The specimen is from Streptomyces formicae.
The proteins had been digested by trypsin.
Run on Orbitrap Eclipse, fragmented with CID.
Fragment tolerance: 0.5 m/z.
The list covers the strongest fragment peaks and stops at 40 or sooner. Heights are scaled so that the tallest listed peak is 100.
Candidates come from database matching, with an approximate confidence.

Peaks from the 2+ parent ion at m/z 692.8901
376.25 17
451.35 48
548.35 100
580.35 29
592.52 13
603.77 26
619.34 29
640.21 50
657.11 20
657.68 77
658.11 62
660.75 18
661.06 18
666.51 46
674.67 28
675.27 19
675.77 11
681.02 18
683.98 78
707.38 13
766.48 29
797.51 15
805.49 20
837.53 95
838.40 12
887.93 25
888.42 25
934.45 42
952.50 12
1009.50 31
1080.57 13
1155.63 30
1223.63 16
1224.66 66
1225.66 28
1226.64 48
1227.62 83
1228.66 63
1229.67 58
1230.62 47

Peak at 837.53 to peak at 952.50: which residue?
Delta = 114.97; match: aspartate (D) (residue mass 115.03).

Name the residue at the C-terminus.
Lysine [K].

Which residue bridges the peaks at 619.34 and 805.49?
The observed gap, 186.15, agrees with the residue mass of tryptophan (W), 186.08.

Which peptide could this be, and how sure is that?
[TMTpro]-AGDAWEK[TMTpro]
How sure: firm

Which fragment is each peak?
376.25 is b1, 451.35 is y1, 548.35 is b3, 580.35 is y2, 619.34 is b4, 683.98 is precursor-18^2, 766.48 is y3, 805.49 is b5, 837.53 is y4, 838.40 is y4 13C, 934.45 is b6, 952.50 is y5, 1009.50 is y6